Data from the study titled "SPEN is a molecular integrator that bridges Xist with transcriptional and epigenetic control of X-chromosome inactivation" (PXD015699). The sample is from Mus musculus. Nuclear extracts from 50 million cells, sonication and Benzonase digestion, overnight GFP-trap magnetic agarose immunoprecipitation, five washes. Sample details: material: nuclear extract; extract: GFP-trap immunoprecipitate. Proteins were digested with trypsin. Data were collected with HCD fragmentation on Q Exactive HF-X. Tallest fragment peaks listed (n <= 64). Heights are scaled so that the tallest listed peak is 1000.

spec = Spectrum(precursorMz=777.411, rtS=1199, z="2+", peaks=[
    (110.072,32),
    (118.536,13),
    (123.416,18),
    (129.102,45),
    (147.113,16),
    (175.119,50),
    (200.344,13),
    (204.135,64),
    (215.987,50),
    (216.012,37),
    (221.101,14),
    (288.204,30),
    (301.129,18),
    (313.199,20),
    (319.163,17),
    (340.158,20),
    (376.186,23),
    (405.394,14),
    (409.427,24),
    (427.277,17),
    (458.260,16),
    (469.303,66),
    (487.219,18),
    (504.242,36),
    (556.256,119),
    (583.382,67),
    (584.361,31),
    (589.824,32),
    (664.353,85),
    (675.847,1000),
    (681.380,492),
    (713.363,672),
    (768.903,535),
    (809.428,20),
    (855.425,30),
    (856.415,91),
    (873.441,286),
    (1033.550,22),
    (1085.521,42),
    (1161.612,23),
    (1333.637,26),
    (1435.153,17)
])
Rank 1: VGRRPDQQLQGDGK
Confidence: 0.99
Formula: C63H108N24O22; Protein match: SERPINE1 mRNA-binding protein 1 (Serbp1, Q9CY58); Precursor neutral mass: 1552.807 Da; Order not shown by the fragments: V1-R3, P5-D6, Q8-L9
Interpreted peaks:
* 675.847 = b12++
* 768.903 = precursor-NH3++
* 681.380 = b6+
* 873.441 = y8+
* 856.415 = y8-NH3+
* 664.353 = b6-NH3+
* 469.303 = b4+
* 204.135 = y2+
* 129.102 = a2+
* 1085.521 = y10+
* 504.242 = y5+
* 589.824 = b10++
* 855.425 = y8-H2O+
* 376.186 = y4+
* 1161.612 = b10-NH3+
* 1033.550 = b9-NH3+
* 809.428 = b7+
* 313.199 = b3+
* 487.219 = y5-NH3+
* 319.163 = y3+
* 147.113 = y1+